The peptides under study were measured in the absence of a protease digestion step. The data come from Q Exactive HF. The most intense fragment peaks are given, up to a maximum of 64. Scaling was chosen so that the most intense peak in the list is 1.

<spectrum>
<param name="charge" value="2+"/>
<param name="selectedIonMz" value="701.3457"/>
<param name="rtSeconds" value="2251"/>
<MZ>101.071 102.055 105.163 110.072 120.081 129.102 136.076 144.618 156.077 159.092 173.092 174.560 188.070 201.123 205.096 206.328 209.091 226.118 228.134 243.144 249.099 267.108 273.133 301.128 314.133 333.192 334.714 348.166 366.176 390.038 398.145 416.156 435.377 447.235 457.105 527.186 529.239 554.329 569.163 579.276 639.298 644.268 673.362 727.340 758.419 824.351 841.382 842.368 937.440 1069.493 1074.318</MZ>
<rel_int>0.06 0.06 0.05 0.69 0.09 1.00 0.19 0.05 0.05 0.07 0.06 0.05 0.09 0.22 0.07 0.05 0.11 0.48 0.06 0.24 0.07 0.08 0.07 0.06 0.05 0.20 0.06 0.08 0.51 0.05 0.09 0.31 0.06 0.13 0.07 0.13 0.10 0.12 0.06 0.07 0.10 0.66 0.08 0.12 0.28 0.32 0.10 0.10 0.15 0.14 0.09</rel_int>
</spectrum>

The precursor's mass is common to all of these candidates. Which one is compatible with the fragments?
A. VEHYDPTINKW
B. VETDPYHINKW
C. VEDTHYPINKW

Candidate A: VEHYDPTINKW. Counting the matched b and y ions gives 9 for A, 5 for B and 5 for C.

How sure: high, 99%
Interpreted peaks: immonium H (110.072), b5 (644.268), b3 (366.176), b7-H2O (824.351), int. HYD (416.156), y6 (758.419), int. NK (243.144), a2 (201.123), y2 (333.192), immonium Y (136.076), b8-H2O (937.440), b9 (1069.493), y3 (447.235), int. PTINK (554.329), b7 (842.368), b4 (529.239), int. EH (267.108), b3-H2O (348.166), int. EH-H2O (249.099), immonium W (159.092), y1 (205.096), int. HY-CO (273.133), immonium E (102.055), int. HY (301.128), int. IN (228.134), int. DPT (314.133)